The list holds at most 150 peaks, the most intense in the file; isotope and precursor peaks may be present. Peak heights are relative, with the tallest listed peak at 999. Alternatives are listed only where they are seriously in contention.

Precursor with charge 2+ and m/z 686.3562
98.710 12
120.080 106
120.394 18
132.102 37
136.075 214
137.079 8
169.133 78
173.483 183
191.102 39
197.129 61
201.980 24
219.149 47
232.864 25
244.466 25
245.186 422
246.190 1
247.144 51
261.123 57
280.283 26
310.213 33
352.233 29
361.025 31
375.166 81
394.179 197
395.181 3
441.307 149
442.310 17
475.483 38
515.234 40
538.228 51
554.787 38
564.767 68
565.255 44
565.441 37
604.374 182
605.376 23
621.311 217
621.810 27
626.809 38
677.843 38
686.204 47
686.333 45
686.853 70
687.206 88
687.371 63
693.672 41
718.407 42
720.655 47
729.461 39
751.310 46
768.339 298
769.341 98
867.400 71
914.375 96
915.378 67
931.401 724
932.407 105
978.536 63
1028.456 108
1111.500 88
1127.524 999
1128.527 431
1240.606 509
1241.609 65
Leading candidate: FVM[Oxidation]PYNYPVLL
Probability: 99%
PTMs: oxidation on M3
Intensity explained: 79%
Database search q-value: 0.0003
Ion assignments: y1+ 132.10 | y2+ 245.19 | y4+ 441.31 | y5+ 604.37 | y6+ 718.41 | y8+ 978.54 | b2+ 247.14 | b3+ 394.18 | b6+ 768.34 | b7+ 931.40 | b8+ 1028.46 | b9+ 1127.52 | b10+ 1240.61 | b6-NH3+ 751.31 | b7-CH4SO+ 867.40 | b7-NH3+ 914.38 | a2+ 219.15 | precursor-NH3++ 677.84 | internal-PV-CO 169.13 | internal-PV 197.13 | internal-PY 261.12 | internal-PVL 310.21 | internal-PYN 375.17 | internal-PYNY 538.23 | immonium F 120.08 | immonium Y 136.08 | immonium Y M+1 137.08 | y2+ M+1 246.19 | b3+ M+1 395.18 | y4+ M+1 442.31 | y5+ M+1 605.38 | b6+ M+1 769.34 | b7-NH3+ M+1 915.38 | b7+ M+1 932.41 | b9+ M+1 1128.53 | b10+ M+1 1241.61

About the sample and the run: Origin (species): Homo sapiens. Which protease was used? None; the peptides were measured undigested. Acquisition instrument: Orbitrap Fusion.